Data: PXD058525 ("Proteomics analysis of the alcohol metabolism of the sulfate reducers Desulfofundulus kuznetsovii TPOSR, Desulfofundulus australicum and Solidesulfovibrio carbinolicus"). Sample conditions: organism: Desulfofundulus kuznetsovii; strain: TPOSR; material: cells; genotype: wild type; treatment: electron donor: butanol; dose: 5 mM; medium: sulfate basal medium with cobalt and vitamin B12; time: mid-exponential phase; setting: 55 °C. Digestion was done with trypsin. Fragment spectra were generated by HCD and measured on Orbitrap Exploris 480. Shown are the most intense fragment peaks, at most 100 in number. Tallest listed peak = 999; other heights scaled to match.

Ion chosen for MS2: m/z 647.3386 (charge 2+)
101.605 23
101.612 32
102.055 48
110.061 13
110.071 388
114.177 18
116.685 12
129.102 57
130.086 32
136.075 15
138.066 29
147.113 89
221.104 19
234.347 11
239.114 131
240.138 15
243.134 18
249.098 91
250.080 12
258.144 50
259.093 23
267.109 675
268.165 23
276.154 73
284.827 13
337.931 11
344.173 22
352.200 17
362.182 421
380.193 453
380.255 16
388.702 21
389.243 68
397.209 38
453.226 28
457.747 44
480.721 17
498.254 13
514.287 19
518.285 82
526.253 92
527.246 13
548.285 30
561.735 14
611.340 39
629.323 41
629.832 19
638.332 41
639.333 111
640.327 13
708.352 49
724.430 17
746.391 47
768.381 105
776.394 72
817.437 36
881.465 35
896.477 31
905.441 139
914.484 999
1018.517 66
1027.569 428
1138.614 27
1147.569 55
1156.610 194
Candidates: {"HEIPAVEELEK": 0.99}
Modifications: none
Calculated mass: 1292.6612 Da
Mass error: +1.1 ppm
Explained intensity: 90%
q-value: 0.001
Protein: Dissimilatory sulfite reductase alpha subunit (SAMN02745219_00872, A0A1M6D9M2)
Location: 39-49
Measured neutral mass: 1292.663 Da
Interpreted peaks:
102.055 imm E
110.071 imm H
129.102 y1-18
130.086 y1-17
147.113 y1
239.114 a2
243.134 int EI
249.098 b2-18
258.144 y2-18
259.093 int EE
267.109 b2
268.165 int PAV
276.154 y2
352.200 a3
362.182 b3-18
380.193 b3
388.702 b7^2
389.243 y3
397.209 int PAVE
453.226 b8^2
457.747 y8^2
514.287 y9^2
518.285 y4
526.253 int PAVEE
548.285 b5
629.323 y5-18
638.332 prec-18^2
639.333 int PAVEEL
746.391 y6
776.394 b7
817.437 y7
896.477 y8-18
905.441 b8
914.484 y8
1018.517 b9
1027.569 y9
1138.614 y10-18
1147.569 b10
1156.610 y10